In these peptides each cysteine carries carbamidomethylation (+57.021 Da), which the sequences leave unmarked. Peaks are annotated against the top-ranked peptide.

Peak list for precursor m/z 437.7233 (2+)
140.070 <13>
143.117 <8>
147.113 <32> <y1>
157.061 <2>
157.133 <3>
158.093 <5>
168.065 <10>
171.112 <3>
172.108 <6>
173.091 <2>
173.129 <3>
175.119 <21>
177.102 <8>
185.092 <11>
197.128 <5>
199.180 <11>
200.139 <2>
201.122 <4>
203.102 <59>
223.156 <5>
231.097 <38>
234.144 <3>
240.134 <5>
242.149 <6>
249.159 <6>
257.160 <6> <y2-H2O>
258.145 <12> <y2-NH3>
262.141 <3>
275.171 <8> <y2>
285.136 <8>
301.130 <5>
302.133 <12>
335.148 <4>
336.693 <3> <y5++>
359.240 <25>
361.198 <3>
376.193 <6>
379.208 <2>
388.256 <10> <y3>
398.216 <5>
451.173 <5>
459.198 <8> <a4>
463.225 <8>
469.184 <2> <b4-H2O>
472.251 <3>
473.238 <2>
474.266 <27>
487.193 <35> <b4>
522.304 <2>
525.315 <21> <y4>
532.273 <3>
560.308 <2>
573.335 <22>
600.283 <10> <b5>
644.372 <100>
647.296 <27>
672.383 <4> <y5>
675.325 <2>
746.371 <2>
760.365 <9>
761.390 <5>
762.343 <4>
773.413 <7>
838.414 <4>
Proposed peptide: (fo)-SSFHIQK
Probability: 0.40
Also possible: SS(fo)FHIQK (prob. 0.25); S(fo)SFHIQK (prob. 0.20)

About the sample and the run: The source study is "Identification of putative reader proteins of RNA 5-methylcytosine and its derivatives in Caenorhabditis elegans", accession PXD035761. The sample originates from Caenorhabditis elegans. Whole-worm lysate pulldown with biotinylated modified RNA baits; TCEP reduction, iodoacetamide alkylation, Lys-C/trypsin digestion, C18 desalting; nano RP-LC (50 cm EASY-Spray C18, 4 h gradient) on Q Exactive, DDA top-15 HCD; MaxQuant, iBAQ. Peptides were produced with trypsin as the protease. Data acquired on Q Exactive. Peaks come from MaxQuant's processed lists, in which most multiply charged fragments are given as 1+.